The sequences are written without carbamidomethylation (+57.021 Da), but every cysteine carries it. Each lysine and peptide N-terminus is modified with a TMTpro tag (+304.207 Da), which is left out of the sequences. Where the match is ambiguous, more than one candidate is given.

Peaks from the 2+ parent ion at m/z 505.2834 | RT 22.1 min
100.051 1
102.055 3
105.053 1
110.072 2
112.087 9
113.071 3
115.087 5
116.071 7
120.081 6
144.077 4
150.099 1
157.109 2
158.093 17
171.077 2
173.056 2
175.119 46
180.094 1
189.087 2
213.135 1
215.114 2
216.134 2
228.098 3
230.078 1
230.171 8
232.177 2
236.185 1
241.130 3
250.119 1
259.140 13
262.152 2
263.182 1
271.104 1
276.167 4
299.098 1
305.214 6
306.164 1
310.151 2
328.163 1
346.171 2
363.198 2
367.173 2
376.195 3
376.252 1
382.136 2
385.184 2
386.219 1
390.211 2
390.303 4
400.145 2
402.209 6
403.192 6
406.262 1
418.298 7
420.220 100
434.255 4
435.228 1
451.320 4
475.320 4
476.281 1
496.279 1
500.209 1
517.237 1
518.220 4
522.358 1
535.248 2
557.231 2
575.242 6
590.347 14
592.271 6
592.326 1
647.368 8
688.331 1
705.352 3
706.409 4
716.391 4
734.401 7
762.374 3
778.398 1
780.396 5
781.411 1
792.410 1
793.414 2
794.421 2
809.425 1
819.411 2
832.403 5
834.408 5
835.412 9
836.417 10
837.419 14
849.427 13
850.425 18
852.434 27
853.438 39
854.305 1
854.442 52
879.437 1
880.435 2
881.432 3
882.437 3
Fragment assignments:
* 175.119 = y1 +R
* 276.167 = y2 +T
* 363.198 = y3 +S
* 420.220 = y4 +G
* 535.248 = y5 +D
* 592.271 = y6 +G
* 418.298 = b1 +L
* 475.320 = b2 +G
* 590.347 = b3 +D
* 647.368 = b4 +G
* 734.401 = b5 +S
* 157.109 = y1-H2O
* 158.093 = y1-NH3
* 259.140 = y2-NH3
* 346.171 = y3-NH3
* 402.209 = y4-H2O
* 403.192 = y4-NH3
* 517.237 = y5-H2O
* 518.220 = y5-NH3
* 575.242 = y6-NH3
* 716.391 = b5-H2O
* 390.303 = a1
* 706.409 = a5
* 496.279 = prec-H2O²⁺
* 171.077 = internal-ST-H2O
* 173.056 = internal-GD
* 189.087 = internal-ST
* 230.078 = internal-GDG
* 112.087 = R-NH3 immonium
* 305.214 = intact tag
Best match: LGDGSTR [0.98]
Modified residues: only the fixed ones
Calculated monoisotopic mass: 1008.5525 Da
Mass error: -0.2 ppm
Matched intensity: 47%
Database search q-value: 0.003
Residues the ladder does not order: none

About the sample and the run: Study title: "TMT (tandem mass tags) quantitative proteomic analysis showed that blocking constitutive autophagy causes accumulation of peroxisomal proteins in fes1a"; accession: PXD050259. The biological source of the sample is Arabidopsis thaliana. Experimental condition: material: seedlings; medium: MS solid medium. Proteolysis: trypsin. Spectra from Q Exactive HF, fragmentation method HCD.